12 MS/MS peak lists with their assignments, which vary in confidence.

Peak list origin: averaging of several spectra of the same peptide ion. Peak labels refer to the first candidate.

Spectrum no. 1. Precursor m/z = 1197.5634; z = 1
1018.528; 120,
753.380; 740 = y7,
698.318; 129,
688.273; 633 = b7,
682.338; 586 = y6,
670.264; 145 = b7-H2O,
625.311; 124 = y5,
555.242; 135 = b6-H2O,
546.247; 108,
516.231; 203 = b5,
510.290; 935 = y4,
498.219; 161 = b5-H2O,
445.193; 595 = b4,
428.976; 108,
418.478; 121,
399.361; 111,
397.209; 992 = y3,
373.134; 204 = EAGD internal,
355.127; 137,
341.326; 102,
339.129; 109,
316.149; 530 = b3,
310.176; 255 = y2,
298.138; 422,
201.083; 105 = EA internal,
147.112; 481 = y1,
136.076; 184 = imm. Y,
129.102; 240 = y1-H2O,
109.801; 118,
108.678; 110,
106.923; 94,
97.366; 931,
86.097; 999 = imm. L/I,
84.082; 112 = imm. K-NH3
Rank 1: DSIEAGDISYK - 99%
Calculated monoisotopic mass: 1196.5561 Da
Share of listed intensity explained: 75%
Bonds covered: 8 of 10
Organism: Escherichia coli
Residues whose order the peaks leave open: D1-I3

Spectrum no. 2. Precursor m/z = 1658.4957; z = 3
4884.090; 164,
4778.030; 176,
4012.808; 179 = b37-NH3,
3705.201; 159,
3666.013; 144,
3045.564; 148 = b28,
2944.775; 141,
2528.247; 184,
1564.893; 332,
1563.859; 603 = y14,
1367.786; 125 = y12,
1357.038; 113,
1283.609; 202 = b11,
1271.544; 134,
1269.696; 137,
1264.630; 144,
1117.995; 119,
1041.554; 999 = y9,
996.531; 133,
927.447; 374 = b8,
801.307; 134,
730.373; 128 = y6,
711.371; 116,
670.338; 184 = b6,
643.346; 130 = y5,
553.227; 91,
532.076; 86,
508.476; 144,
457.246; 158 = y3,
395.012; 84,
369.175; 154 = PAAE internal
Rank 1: ELVEQAEQQDIPAAELLDPLLMPMDSPASDYPVVNLPLTSSVYFK - 60%

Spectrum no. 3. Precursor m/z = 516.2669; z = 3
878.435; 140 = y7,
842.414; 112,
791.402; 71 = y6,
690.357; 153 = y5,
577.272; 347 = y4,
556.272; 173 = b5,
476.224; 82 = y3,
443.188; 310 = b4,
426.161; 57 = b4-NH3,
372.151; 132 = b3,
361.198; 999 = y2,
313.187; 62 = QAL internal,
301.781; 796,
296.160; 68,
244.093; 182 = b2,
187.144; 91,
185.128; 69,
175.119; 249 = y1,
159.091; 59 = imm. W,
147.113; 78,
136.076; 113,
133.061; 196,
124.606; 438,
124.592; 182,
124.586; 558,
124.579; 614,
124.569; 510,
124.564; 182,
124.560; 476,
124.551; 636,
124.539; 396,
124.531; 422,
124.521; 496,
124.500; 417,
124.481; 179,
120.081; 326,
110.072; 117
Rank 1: DQQALISTLTDWR - 99%
Calculated monoisotopic mass: 1545.7787 Da
Share of listed intensity explained: 29%
Bonds covered: 11 of 12
Organism: Escherichia coli
Residues whose order the peaks leave open: D1-Q2

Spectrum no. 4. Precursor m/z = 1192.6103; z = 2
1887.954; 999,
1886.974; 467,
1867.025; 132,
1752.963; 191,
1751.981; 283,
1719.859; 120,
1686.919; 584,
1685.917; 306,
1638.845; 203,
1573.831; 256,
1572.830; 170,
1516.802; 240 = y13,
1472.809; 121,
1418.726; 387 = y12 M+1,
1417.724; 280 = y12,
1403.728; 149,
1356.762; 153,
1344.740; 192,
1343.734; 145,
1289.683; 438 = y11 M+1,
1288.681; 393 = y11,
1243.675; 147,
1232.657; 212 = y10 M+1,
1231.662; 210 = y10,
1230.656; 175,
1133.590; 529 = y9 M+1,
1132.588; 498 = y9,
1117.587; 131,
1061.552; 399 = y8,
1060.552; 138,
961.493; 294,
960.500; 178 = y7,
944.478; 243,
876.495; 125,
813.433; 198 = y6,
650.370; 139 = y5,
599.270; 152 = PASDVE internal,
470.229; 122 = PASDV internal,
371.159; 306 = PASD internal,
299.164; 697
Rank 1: DVLGIPASDVEGVATFYSQIFR - 90%
Calculated monoisotopic mass: 2383.2060 Da
Share of listed intensity explained: 42%
Bonds covered: 9 of 21
Organism: Escherichia coli
Residues whose order the peaks leave open: D1-D9, S18-R22

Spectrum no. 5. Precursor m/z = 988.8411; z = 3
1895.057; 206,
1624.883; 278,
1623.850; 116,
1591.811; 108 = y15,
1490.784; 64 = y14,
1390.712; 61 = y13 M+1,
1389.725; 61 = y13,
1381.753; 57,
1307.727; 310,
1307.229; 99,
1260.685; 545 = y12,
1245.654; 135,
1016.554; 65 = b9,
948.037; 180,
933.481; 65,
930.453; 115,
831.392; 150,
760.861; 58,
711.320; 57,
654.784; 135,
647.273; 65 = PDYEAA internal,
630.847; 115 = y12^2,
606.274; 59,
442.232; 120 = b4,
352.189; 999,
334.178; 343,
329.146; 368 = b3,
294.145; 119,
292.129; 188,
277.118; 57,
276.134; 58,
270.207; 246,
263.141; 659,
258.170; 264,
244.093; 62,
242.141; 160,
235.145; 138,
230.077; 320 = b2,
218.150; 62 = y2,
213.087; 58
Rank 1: DNVIFSQLVDEITTEPDYEAALAVLKA - 90%
Calculated monoisotopic mass: 2963.5015 Da
Share of listed intensity explained: 27%
Bonds covered: 9 of 26
Organism: Escherichia coli
Residues whose order the peaks leave open: D1-N2, F5-V9, D10-I12, P16-L25, K26-A27

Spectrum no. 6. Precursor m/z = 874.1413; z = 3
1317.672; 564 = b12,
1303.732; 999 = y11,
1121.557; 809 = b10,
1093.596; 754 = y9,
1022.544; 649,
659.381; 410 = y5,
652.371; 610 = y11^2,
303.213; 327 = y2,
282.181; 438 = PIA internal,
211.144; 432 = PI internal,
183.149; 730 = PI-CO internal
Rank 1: ENTQEVHAIVPVPIASYLLNEKR - 90%
Calculated monoisotopic mass: 2619.4021 Da
Share of listed intensity explained: 90%
Bonds covered: 5 of 22
Organism: Escherichia coli
Residues whose order the peaks leave open: E1-V10, P11-V12, P13-I14, A15-L18, L19-E21, K22-R23

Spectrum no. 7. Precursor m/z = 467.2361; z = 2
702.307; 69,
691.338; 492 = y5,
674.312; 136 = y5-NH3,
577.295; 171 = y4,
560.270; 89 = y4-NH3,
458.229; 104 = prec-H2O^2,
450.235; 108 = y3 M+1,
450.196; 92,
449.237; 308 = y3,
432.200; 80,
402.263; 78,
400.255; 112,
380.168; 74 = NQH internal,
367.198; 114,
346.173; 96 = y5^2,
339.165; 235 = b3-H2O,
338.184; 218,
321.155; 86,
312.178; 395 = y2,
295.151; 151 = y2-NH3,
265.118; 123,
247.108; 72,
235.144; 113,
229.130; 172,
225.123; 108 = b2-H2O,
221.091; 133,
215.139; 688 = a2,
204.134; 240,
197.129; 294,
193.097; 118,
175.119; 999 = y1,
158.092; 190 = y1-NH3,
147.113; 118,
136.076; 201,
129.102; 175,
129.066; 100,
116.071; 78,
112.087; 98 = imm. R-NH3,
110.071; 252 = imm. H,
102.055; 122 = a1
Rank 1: EINQHHR - 99%
Calculated monoisotopic mass: 932.4577 Da
Share of listed intensity explained: 63%
Bonds covered: 5 of 6
Organism: Escherichia coli
Residues whose order the peaks leave open: E1-I2

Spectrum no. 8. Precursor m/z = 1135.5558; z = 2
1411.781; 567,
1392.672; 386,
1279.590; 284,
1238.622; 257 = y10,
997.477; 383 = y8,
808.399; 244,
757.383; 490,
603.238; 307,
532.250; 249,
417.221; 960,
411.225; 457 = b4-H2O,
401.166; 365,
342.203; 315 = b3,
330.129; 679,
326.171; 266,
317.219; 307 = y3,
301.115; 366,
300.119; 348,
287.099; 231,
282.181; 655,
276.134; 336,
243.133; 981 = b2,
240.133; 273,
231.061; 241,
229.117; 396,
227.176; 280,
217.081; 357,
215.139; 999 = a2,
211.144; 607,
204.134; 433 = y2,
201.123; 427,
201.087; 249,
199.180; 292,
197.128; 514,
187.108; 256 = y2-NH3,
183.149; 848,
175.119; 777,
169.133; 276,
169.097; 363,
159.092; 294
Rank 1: ELVSETLEMLQTC(+57.02)YQQLGK - 90%
Calculated monoisotopic mass: 2269.0970 Da
Share of listed intensity explained: 25%
Bonds covered: 6 of 18
Organism: Escherichia coli
Residues whose order the peaks leave open: E1-L2, S4-M9, L10-Q11, T12-Q16, G18-K19

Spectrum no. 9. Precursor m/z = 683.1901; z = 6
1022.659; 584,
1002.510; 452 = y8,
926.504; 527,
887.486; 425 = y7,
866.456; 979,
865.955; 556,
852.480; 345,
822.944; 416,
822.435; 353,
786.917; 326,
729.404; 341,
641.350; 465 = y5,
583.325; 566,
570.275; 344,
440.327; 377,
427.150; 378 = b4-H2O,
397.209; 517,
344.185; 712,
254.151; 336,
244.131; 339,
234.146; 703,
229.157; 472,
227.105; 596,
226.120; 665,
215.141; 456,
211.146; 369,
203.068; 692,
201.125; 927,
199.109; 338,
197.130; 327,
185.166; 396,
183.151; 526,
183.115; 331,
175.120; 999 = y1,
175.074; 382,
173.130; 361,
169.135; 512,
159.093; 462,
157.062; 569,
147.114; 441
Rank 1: EAEDLVLIALNKPVGIVSTTEDGERDN(+0.98)IVDFVNHSKR - 30%; alternatively EAEDLVLIALN(+0.98)KPVGIVSTTEDGERDNIVDFVNHSKR - 30%

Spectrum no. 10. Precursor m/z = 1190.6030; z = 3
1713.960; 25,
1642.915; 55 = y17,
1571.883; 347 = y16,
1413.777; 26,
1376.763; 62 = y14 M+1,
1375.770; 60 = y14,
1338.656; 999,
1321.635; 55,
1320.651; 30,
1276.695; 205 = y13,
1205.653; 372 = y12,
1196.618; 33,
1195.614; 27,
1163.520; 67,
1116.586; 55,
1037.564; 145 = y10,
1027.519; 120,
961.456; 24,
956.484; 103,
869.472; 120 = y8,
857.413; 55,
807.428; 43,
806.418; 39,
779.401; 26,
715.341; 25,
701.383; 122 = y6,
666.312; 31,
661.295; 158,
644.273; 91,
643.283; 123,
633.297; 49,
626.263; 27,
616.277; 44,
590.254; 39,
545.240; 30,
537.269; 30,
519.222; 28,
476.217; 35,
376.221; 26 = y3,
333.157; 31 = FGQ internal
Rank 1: DN(+0.98)GM(+15.99)LSLGVSYRFGQGEVAPVVAPAPAPAPEVQTK - 90%
Calculated monoisotopic mass: 3568.7872 Da
Share of listed intensity explained: 39%
Bonds covered: 9 of 34
Residues whose order the peaks leave open: D1-V18, P20-V21, P24-A25, P26-A27, P28-A29, P30-V32, Q33-K35

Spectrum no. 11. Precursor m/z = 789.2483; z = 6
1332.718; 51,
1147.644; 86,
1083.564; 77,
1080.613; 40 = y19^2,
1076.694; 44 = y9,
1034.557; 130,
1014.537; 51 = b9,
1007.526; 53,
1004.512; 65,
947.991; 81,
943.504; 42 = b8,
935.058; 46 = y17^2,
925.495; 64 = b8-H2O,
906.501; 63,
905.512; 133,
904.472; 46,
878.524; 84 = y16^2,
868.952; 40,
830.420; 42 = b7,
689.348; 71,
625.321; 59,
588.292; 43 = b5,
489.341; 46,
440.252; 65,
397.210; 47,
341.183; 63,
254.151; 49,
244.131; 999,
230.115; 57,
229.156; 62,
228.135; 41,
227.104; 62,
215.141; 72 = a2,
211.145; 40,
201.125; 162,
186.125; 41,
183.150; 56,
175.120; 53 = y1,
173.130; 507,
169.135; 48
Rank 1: ELHHAIELAQQSGDLDAESN(+0.98)AVLQYQIAVTEAAHNVVLLHLLR - 60%

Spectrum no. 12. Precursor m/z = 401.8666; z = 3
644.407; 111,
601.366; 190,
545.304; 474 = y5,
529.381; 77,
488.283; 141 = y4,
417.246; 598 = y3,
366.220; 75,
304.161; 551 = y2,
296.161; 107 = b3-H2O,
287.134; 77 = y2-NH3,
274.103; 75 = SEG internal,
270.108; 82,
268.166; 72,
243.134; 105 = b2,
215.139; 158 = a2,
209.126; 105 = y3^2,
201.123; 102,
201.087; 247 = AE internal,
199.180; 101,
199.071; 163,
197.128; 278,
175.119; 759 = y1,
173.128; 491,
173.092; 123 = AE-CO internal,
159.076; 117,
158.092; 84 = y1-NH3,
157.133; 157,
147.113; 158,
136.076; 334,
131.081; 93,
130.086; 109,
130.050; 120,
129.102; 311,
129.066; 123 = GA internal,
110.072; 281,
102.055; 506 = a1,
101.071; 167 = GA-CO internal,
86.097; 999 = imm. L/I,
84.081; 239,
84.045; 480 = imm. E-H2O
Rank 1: ELAESEGAIER - 99%
Calculated monoisotopic mass: 1202.5779 Da
Share of listed intensity explained: 62%
Bonds covered: 6 of 10
Organism: Escherichia coli
Residues whose order the peaks leave open: E1-L2, A3-E6

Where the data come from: This sample is of Escherichia coli origin. Fragmentation | HCD.